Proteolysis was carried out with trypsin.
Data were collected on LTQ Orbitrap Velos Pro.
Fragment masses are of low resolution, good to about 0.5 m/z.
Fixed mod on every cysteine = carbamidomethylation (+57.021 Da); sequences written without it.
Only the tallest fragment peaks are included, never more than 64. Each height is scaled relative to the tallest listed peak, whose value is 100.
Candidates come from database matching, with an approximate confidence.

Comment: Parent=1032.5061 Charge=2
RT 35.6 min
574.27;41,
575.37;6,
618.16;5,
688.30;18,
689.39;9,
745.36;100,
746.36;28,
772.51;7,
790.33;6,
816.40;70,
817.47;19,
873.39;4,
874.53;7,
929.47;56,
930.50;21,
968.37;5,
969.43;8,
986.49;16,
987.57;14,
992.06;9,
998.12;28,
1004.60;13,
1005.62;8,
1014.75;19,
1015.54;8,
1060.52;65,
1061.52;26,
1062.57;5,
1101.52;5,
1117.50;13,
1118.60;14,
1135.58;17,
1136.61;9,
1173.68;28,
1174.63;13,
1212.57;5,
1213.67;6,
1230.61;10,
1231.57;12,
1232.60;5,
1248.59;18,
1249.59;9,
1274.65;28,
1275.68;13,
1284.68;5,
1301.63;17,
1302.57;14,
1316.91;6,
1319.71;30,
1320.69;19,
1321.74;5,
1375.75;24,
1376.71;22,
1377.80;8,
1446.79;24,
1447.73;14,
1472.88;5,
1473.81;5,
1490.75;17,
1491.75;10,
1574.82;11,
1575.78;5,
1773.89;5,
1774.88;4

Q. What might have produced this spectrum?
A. FNDLQATTLMLAGNPADSGK (almost certain)

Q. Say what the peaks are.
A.
ion	m/z
y6	574.27
y7	688.30
y8	745.36
y9	816.40
y10	929.47
y11	1060.52
y12	1173.68
y13	1274.65
y14	1375.75
y15	1446.79
y16	1574.82
b5	618.16
b7	790.33
b9	1004.60
b10	1135.58
b11	1248.59
b12	1319.71
b13	1376.71
b14	1490.75
b17	1773.89
b7-H2O	772.51
b8-H2O	873.39
b8-NH3	874.53
b9-H2O	986.49
b10-H2O	1117.50
b10-NH3	1118.60
b11-H2O	1230.61
b11-NH3	1231.57
b12-H2O	1301.63
b14-H2O	1472.88
b14-NH3	1473.81
y6 13C	575.37
y8 13C	746.36
y9 13C	817.47
y10 13C	930.50
b9 13C	1005.62
y11 13C	1061.52
b10 13C	1136.61
y12 13C	1174.63
b11-NH3 13C	1232.60
b11 13C	1249.59
y13 13C	1275.68
b12-H2O 13C	1302.57
b12 13C	1320.69
b13 13C	1377.80
y15 13C	1447.73
b14 13C	1491.75
y16 13C	1575.78
b17 13C	1774.88

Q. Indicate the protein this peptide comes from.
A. ESX-3 secretion system protein EccC3 (eccC3, P9WNA9), residues 1262 to 1281.

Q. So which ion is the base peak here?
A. The peak at m/z 745.36 belongs to y8, i.e. the last 8 residues (GNPADSGK), charge 1+.

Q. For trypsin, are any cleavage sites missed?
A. It has none.